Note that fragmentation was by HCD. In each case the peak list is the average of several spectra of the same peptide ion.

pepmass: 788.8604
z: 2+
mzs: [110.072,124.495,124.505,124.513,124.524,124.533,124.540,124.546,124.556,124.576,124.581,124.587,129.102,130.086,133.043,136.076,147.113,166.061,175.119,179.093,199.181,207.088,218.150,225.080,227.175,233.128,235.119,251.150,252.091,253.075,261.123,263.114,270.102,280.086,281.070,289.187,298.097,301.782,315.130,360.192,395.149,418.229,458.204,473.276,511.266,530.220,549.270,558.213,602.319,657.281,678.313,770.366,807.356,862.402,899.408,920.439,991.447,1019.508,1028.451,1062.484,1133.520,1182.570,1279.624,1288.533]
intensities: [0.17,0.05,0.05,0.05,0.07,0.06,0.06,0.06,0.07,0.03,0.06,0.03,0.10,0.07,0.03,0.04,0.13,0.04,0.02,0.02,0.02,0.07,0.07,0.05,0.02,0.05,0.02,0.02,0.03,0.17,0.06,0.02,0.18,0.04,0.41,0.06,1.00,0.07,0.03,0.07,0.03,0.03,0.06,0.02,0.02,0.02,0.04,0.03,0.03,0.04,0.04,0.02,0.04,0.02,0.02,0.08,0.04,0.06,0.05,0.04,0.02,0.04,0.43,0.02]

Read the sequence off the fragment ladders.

Precursor (2+) at m/z 788.8604: neutral mass 1575.706 Da.

Take water plus a proton (19.018) as the start and read the y series from the C-terminus:
y1 147.113: +128.095 = K
y2 218.150: +71.037 = A
y3 289.187: +71.037 = A
y4 418.229: +129.042 = E
y5 549.270: +131.041 = M
y6 678.313: +129.043 = E
y7 807.356: +129.043 = E
y8 920.439: +113.083 = L/I
y9 1019.508: +99.069 = V
y10 1182.570: +163.062 = Y
y11 1279.624: +97.054 = P
From the last y ion up to MH+: 297.09 = an unassigned stretch

b series from the N-terminal end, starting value H+ (1.007):
b 298.097: +297.090 = an unassigned stretch
b 395.149: +97.052 = P
b 558.213: +163.064 = Y
b 657.281: +99.068 = V
b 770.366: +113.085 = L/I
b 899.408: +129.042 = E
b 1028.451: +129.043 = E
b 1288.533: +260.082 = a gap that may be E + M (this step gives no order)
From the final b ion to the whole peptide (MH+ minus water): 270.17 = an unassigned stretch

Together the steps give (297.090 Da)PYVLEEMEAAK, with each open stretch written as its mass. L is written for L/I.

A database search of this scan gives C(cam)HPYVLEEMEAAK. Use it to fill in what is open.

The gap of 297.090 is C(cam)H, calculated 297.090.
Calculated mass 1575.706 Da; observed 1575.706 Da.

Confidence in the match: near certain
Peak identities: immonium H (110.072) | y1-H2O (129.102) | y1-NH3 (130.086) | a1 (133.043) | immonium Y (136.076) | y1 (147.113) | y2 (218.150) | int(PY-CO) (233.128) | int(HP) (235.119) | int(PY) (261.123) | a2 (270.102) | b2-H2O (280.086) | y3 (289.187) | b2 (298.097) | int(PYV) (360.192) | b3 (395.149) | y4 (418.229) | int(PYVL) (473.276) | a4 (530.220) | y5 (549.270) | b4 (558.213) | int(PYVLE) (602.319) | b5 (657.281) | y6 (678.313) | b6 (770.366) | y7 (807.356) | b7 (899.408) | y8 (920.439) | y9 (1019.508) | b8 (1028.451) | y10 (1182.570) | y11 (1279.624) | b10 (1288.533)